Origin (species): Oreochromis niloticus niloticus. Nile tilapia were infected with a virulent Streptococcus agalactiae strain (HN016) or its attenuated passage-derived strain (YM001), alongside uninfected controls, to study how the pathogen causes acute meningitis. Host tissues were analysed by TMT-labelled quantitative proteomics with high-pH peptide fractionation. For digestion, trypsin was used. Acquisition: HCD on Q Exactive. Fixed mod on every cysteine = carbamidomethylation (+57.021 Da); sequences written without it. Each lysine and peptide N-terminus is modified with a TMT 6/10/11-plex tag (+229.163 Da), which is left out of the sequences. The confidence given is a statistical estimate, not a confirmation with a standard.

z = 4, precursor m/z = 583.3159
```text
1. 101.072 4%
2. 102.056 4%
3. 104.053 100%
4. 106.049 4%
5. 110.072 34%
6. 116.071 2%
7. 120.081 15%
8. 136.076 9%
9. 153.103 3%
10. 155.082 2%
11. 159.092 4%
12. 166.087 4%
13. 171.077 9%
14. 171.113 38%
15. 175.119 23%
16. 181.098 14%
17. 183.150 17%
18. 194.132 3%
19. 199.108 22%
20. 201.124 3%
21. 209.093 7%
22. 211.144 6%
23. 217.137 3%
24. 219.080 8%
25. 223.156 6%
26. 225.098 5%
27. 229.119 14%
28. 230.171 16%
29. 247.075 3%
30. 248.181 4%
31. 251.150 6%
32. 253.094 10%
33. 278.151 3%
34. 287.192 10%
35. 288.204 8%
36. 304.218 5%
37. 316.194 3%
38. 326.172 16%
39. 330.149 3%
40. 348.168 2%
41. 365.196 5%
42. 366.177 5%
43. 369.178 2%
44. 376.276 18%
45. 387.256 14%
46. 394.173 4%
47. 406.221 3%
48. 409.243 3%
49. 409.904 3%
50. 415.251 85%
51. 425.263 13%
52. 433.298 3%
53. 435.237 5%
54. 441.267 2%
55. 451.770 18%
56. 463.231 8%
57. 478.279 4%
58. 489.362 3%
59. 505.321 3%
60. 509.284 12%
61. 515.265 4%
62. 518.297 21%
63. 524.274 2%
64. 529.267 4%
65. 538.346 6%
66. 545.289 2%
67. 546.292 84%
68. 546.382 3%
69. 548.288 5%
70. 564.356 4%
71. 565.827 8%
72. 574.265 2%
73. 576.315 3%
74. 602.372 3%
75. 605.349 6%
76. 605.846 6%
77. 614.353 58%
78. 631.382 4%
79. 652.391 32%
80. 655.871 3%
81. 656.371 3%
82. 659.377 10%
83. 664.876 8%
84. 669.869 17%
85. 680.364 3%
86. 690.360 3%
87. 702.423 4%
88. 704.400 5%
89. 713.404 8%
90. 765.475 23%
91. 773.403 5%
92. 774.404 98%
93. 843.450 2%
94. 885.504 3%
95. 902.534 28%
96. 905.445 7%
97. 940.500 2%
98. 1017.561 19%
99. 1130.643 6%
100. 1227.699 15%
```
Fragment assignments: 104.05 imm M | 774.40 b5+ | 415.25 b2+ | 546.29 b3+ | 614.35 y10++ | 171.11 PT-CO internal | 110.07 imm H | 652.39 y5+ | 902.53 y7+ | 175.12 y1+ | 765.48 y6+ | 199.11 PT internal | 518.30 a3+ | 1017.56 y8+ | 451.77 y7++ | 183.15 PL-CO internal | 230.17 intact tag | 326.17 PLD internal | 1227.70 y10+ | 387.26 a2+ | 181.10 PT-H2O internal | 229.12 ID internal | 425.26 y3+ | 509.28 y8++ | 659.38 b4+ | 287.19 b1+ | 253.09 DH internal | 664.88 y11++ | 219.08 DM-CO internal | 713.40 y12++ | 288.20 y2+ | 565.83 y9++ | 463.23 PLDH internal | 905.45 b6+ | 605.85 y10-H2O++ M+1 | 251.15 HI internal | 211.14 PL internal | 1130.64 y9+ | 605.35 y10-H2O++ | 538.35 y4+ | 223.16 HI-CO internal | 225.10 DH-CO internal | 704.40 y12-H2O++ | 366.18 LDH internal | 365.20 HIN internal | 478.28 HINL internal | 631.38 a4+ | 101.07 imm Q | 529.27 b3-NH3+ | 409.90 y10+++ | 247.08 DM internal | 576.32 PLDHI internal | 885.50 y7-NH3+ | 409.24 PTPL internal | 690.36 PLDHIN internal | 656.37 y11-H2O++ M+1 | 655.87 y11-H2O++ | 330.15 MPT internal | 201.12 ID-CO internal | 524.27 PTPLD internal
Call: GQMIDMPTPLDHINLHIR - 99%
Molecular formula: C99[13C]4H169N28[15N]O28S2; Matched intensity: 84%; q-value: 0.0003; Protein match: alpha-glucosidase (LOC100694894, A0A669DNW1); Residues: 1598-1615; Order taken from the database: none